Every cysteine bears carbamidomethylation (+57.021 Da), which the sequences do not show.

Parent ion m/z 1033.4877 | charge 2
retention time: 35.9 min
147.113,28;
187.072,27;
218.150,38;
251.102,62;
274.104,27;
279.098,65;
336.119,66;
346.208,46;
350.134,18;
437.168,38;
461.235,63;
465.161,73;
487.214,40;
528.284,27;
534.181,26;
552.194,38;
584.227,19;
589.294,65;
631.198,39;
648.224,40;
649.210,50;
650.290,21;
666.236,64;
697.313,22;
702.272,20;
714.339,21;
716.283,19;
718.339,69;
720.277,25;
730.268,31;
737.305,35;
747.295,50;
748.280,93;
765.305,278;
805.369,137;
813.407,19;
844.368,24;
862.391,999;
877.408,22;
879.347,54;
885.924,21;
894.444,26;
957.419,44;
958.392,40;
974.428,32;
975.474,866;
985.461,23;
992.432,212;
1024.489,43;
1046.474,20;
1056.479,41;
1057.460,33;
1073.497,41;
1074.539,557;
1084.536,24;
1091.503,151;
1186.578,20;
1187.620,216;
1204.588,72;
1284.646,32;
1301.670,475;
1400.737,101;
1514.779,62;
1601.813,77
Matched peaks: 147.113 [y1], 187.072 [internal-GE], 218.150 [y2], 251.102 [a2], 274.104 [internal-GES], 279.098 [b2], 336.119 [b3], 346.208 [y3], 350.134 [internal-YGE], 437.168 [a4], 461.235 [y4], 465.161 [b4], 534.181 [b5-H2O], 552.194 [b5], 589.294 [y5], 648.224 [b6-H2O], 649.210 [b6-NH3], 666.236 [b6], 718.339 [y6], 737.305 [a7], 747.295 [b7-H2O], 748.280 [b7-NH3], 765.305 [b7], 805.369 [y7], 862.391 [y8], 879.347 [b8], 885.924 [y17-NH3 2+], 894.444 [y17 2+], 974.428 [b9-H2O], 975.474 [y9], 992.432 [b9], 1024.489 [precursor-H2O 2+], 1073.497 [b10-H2O], 1074.539 [y10], 1091.503 [b10], 1186.578 [b11-H2O], 1187.620 [y11], 1204.588 [b11], 1284.646 [y12-NH3], 1301.670 [y12], 1400.737 [y13], 1514.779 [y14], 1601.813 [y15]
Candidates, best first:
#1 DYGESNVNLVIGSEQDQAK (prob. 0.99)
Modifications: none
Elemental formula: C86H136N24O35

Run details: Sample conditions: run type: standard. Precursors were fragmented using HCD. The sample consists of synthetic peptides.